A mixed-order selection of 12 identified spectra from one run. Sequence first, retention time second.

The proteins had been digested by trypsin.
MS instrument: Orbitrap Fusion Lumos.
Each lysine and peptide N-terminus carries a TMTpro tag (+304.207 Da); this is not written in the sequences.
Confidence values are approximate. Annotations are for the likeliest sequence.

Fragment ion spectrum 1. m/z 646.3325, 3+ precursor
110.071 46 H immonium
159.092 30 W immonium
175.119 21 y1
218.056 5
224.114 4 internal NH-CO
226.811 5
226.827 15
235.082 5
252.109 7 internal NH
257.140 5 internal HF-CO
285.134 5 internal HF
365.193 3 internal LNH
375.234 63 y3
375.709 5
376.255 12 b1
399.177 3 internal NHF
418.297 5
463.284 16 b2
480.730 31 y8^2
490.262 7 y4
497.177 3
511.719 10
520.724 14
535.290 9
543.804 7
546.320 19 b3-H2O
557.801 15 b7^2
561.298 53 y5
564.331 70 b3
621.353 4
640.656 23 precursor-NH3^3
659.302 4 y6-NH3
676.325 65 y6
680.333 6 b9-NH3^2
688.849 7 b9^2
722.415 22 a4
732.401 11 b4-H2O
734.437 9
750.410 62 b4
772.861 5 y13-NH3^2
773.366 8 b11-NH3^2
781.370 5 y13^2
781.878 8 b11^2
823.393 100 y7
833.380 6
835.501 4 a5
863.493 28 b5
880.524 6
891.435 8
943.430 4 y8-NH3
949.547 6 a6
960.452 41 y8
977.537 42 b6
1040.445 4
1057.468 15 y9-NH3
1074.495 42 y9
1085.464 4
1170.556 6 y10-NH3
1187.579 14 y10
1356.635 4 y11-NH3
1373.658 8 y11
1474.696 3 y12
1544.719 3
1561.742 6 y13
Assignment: ASTWLNHFDADSLR
Confidence: very high, 99%
RT (min): 73.2

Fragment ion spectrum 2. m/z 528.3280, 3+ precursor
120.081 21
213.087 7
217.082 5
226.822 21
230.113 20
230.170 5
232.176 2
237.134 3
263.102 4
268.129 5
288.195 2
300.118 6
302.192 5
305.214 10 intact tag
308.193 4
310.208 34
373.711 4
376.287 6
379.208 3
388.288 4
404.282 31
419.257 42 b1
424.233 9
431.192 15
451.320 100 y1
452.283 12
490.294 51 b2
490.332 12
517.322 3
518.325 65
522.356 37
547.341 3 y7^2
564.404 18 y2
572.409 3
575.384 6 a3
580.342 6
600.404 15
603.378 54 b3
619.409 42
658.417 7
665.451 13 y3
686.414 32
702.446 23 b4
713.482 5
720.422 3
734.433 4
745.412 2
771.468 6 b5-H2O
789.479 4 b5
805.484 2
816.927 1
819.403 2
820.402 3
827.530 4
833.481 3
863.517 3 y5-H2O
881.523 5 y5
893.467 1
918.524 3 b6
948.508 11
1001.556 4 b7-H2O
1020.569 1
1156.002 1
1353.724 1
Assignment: NALVSETIK
Confidence: very high, 99%
RT (min): 62.0

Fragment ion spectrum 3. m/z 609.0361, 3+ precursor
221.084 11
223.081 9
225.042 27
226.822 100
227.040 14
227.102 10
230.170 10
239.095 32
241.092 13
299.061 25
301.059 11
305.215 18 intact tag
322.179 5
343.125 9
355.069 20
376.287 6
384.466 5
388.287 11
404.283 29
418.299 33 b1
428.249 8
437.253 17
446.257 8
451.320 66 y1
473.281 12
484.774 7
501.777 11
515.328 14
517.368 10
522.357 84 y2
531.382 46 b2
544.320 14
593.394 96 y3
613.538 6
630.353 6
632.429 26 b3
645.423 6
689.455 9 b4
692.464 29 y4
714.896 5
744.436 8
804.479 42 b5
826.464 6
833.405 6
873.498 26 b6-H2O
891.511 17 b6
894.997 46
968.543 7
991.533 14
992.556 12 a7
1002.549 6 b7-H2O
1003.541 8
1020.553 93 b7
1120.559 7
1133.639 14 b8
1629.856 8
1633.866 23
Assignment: ILTGDSELVAAK
Confidence: very high, 99%
RT (min): 73.9

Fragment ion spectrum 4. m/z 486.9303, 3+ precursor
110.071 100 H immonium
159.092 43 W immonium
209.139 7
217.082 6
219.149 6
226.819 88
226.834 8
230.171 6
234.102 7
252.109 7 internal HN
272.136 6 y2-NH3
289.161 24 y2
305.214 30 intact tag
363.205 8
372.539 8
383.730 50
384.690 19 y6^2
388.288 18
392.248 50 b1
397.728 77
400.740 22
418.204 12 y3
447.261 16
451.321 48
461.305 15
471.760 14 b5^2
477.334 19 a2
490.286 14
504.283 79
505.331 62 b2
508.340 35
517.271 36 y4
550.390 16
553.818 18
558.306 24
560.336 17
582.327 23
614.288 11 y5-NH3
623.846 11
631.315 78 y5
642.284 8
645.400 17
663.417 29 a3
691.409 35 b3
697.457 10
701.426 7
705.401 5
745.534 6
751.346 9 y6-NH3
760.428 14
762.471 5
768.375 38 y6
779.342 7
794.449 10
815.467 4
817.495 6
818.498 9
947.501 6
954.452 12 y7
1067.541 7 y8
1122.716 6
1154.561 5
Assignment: SLWHNVENR
Confidence: very high, 99%
RT (min): 49.5

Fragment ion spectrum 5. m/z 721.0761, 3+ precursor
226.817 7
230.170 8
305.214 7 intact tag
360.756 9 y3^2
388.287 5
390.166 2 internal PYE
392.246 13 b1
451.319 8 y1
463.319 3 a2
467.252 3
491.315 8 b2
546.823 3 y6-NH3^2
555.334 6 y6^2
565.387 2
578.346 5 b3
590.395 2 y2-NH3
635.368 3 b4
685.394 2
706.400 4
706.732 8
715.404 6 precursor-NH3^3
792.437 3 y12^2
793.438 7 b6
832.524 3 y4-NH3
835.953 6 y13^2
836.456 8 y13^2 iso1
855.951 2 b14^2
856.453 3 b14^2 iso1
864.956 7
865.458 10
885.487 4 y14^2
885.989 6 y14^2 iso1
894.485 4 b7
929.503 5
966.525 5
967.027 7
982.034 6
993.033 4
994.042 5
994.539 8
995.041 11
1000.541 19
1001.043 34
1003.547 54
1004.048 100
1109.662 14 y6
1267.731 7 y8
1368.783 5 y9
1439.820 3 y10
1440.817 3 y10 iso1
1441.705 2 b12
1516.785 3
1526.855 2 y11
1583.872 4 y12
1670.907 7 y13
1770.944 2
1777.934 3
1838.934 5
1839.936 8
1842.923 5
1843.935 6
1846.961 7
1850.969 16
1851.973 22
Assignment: SVSGSATGTPYELRK
Confidence: very high, 99%
RT (min): 51.6

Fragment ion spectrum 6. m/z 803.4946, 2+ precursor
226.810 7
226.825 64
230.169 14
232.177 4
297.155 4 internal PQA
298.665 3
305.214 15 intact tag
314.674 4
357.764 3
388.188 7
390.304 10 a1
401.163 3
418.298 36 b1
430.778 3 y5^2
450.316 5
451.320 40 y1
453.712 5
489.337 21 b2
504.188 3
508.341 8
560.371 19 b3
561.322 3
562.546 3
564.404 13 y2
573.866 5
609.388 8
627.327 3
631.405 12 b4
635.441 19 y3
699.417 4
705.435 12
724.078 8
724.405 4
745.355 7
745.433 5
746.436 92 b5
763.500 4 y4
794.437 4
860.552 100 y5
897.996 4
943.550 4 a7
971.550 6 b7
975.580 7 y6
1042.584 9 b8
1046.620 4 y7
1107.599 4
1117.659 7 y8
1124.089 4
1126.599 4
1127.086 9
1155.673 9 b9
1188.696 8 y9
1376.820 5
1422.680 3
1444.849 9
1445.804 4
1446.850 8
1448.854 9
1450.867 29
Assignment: LAAADPQALK
Confidence: very high, 99%
RT (min): 62.6

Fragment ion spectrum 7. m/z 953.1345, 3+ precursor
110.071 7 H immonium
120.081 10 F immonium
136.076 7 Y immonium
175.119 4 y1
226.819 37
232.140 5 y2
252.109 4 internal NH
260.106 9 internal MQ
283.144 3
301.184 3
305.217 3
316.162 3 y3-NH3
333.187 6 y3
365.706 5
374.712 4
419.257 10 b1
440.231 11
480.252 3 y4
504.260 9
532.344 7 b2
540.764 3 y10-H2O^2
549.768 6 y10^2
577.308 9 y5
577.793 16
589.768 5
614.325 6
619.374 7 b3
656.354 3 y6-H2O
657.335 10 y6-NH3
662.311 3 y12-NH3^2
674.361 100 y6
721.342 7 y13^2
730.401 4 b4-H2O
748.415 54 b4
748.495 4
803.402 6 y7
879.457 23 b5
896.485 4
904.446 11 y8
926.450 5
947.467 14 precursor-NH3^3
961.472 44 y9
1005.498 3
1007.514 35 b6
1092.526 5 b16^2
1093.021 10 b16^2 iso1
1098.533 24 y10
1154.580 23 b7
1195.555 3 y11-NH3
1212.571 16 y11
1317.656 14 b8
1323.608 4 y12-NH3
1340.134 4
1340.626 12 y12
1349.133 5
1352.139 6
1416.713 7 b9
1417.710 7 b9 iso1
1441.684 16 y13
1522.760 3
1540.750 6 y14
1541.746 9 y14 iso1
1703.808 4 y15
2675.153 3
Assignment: NLSEMQFYVTQNHGTEPPFTGR
Confidence: very high, 99%
RT (min): 74.1

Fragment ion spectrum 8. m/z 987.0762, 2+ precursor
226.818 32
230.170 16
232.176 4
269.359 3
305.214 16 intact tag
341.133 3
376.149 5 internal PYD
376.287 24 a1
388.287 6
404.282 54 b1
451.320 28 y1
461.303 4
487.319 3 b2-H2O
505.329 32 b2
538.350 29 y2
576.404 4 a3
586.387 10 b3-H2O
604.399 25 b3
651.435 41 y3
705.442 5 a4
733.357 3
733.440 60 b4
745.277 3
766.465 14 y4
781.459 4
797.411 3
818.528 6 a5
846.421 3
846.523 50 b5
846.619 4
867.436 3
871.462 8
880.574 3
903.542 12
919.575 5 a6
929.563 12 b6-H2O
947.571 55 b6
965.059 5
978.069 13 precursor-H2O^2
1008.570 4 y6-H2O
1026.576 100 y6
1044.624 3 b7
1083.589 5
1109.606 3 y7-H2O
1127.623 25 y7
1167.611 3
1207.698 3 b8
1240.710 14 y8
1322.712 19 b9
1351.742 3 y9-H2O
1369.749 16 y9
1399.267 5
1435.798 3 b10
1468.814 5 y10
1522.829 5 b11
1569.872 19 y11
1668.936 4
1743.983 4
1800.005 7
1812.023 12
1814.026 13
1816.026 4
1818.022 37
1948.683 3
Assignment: VTVELTPYDLSK
Confidence: very high, 99%
RT (min): 79.2

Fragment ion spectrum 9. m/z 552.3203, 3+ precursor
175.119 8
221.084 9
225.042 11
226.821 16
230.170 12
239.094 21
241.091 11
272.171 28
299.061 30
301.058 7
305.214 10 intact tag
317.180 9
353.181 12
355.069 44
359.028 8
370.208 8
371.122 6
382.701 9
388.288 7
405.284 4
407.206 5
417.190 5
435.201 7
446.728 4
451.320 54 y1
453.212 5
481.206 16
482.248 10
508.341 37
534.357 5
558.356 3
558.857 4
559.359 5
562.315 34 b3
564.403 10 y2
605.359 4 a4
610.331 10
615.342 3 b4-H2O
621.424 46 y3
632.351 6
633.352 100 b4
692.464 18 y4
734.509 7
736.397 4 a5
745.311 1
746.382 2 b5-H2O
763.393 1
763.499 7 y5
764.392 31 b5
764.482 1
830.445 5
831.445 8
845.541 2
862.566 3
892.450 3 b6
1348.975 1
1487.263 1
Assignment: GAEAMQAAGLK
Confidence: very high, 99%
RT (min): 57.9

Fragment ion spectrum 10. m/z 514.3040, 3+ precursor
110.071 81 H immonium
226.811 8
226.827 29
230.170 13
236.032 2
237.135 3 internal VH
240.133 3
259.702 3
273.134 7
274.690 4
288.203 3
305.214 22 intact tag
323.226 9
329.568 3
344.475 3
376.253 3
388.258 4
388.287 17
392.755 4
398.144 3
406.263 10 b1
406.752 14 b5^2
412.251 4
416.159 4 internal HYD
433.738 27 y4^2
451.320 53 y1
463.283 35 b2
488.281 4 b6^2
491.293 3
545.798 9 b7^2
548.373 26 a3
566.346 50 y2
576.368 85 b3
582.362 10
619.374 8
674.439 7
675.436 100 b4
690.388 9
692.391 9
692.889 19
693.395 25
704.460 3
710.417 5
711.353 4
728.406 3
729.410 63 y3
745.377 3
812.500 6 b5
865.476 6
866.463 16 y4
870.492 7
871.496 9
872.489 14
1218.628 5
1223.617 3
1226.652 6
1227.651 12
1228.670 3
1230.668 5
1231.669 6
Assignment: TGIVHYDK
Confidence: very high, 99%
RT (min): 47.6

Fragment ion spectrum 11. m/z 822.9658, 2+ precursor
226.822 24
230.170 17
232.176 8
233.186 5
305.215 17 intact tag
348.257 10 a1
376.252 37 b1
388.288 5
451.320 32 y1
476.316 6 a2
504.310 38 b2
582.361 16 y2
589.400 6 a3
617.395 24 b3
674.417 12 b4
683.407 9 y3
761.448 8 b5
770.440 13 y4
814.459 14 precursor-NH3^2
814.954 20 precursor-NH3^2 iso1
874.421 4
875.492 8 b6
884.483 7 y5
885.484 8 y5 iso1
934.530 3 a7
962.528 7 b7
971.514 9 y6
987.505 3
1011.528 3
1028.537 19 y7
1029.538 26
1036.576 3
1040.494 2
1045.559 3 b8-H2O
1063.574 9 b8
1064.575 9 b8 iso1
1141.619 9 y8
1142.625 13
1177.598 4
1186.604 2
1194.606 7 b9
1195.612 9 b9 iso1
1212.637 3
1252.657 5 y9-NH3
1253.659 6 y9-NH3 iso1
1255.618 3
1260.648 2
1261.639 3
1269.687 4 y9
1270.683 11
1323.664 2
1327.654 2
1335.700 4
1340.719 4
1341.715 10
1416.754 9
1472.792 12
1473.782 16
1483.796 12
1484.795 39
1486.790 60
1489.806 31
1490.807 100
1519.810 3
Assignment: AQLGSNSTMK
Confidence: very high, 99%
RT (min): 47.3

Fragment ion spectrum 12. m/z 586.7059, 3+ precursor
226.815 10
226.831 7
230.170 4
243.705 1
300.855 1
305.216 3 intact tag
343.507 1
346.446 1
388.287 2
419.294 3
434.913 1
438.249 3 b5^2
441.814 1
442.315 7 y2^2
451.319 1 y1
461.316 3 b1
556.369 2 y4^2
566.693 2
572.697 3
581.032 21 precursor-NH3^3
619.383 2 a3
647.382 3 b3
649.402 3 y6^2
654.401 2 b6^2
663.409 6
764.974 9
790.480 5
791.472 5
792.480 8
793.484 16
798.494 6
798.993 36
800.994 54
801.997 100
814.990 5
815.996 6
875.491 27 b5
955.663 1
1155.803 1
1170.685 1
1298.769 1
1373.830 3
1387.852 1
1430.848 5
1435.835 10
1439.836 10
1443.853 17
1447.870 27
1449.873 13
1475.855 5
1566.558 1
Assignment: RGEIDKK
Confidence: high, 90%
RT (min): 36.9